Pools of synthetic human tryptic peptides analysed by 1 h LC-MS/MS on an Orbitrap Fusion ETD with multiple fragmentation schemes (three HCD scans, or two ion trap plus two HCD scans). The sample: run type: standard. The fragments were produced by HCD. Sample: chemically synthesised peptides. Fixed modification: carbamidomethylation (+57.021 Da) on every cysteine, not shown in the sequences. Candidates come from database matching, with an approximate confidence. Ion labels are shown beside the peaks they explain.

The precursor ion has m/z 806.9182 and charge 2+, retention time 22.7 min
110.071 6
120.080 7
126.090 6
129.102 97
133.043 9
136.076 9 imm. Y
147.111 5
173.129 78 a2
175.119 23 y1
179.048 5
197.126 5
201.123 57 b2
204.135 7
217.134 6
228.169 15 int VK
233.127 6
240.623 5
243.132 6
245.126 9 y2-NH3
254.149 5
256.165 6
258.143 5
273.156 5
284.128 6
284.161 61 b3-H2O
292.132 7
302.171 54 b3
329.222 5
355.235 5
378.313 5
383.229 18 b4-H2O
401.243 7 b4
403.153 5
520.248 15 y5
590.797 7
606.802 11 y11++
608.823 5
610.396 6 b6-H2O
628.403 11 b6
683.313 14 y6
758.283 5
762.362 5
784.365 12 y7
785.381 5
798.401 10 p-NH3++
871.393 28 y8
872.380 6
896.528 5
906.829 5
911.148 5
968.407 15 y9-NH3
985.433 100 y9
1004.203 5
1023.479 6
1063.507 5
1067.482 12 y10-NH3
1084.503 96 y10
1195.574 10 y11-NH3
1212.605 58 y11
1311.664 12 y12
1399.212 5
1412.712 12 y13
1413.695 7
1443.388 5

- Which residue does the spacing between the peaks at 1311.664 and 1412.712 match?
  Taking the difference yields 101.048, in agreement with threonine (T), residue mass 101.048.

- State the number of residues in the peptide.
  15 residues.

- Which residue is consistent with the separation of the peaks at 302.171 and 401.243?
  The gap equals 99.072 and corresponds to valine (V), which has a residue mass of 99.068.

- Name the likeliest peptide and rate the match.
  SITVKVNSTYGNSSR
Posterior probability: 99%